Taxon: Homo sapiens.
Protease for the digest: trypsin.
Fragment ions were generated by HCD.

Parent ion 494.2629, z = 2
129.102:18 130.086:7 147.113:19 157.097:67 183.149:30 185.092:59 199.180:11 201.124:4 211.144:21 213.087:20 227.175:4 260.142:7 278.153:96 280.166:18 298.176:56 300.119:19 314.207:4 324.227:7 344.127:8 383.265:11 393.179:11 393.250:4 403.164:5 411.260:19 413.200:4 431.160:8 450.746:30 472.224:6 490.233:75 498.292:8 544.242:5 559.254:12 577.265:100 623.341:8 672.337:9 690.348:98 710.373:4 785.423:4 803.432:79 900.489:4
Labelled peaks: 147.113 is y1, 278.153 is y2, 393.179 is y3, 490.233 is y4, 577.265 is y5, 690.348 is y6, 803.432 is y7, 900.489 is y8, 450.746 is y8(2+), 185.092 is b2, 298.176 is b3, 411.260 is b4, 498.292 is b5, 710.373 is b7, 129.102 is y1-H2O, 130.086 is y1-NH3, 260.142 is y2-H2O, 472.224 is y4-H2O, 559.254 is y5-H2O, 672.337 is y6-H2O, 785.423 is y7-H2O, 280.166 is b3-H2O, 393.250 is b4-H2O, 157.097 is a2, 383.265 is a4, 183.149 is internal PL-CO, 199.180 is internal LL-CO, 201.124 is internal LS, 211.144 is internal PL, 213.087 is internal PD, 227.175 is internal LL, 300.119 is internal SPD, 314.207 is internal LLS, 324.227 is internal PLL, 344.127 is internal PDM, 413.200 is internal LSPD, 431.160 is internal SPDM, 623.341 is internal PLLSPD
Candidate: SPLLSPDMK
Probability correct: 99%
Mods: none; Mass error: +0.6 ppm; Protein: Acetylcholinesterase collagenic tail peptide (COLQ, Q9Y215); Taxon: Homo sapiens; Stretches of unproven order: none